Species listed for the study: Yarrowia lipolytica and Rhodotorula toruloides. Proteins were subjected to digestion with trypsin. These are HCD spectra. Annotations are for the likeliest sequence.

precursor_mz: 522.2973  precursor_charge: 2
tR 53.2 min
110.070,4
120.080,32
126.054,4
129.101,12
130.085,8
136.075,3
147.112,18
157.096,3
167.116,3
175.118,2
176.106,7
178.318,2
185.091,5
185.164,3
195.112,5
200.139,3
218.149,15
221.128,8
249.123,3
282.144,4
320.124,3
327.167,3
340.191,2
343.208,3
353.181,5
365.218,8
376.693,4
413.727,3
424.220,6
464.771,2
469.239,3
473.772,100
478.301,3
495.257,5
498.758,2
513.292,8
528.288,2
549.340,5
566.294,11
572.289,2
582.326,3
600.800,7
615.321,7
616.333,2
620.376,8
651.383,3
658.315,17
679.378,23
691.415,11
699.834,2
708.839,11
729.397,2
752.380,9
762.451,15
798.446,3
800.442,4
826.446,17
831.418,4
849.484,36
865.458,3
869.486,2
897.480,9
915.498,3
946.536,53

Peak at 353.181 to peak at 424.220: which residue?
The interval measures 71.039 and matches alanine (A), residue mass 71.037.

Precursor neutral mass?
1042.580 Da. Working: subtract the proton mass 1.00728 from the m/z, then multiply by 2.

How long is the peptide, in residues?
11 residues in total.

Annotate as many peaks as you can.
- 473.772: y10(2+)
- 946.536: y10
- 849.484: y9
- 120.080: imm(F)
- 679.378: b8
- 147.112: y1
- 826.446: b9
- 218.149: y2
- 762.451: y8
- 129.101: y1-18
- 566.294: b7
- 691.415: y7
- 897.480: b10
- 513.292: p-18(2+)
- 130.085: y1-17
- 365.218: y3
- 620.376: y6
- 424.220: b5
- 495.257: b6
- 185.091: int. PS
- 195.112: b2
- 353.181: b4
- 549.340: y5
- 282.144: b3
- 478.301: y4
- 200.139: y2-18
- 157.096: int. PS-28
- 651.383: a8
- 327.167: int. PSAA
- 167.116: a2
- 798.446: a9
- 469.239: int. PSAAAA
- 464.771: y10-18(2+)
- 869.486: a10

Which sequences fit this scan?
  PPSAAAALFAK (confidence 0.99)
Another precursor seems to contribute: FTDGFMLHSGQPAR [z=3] - y1 175.118, b2 249.123, y3 343.208, y5 528.288, y6 615.321, y7 752.380, y8 865.458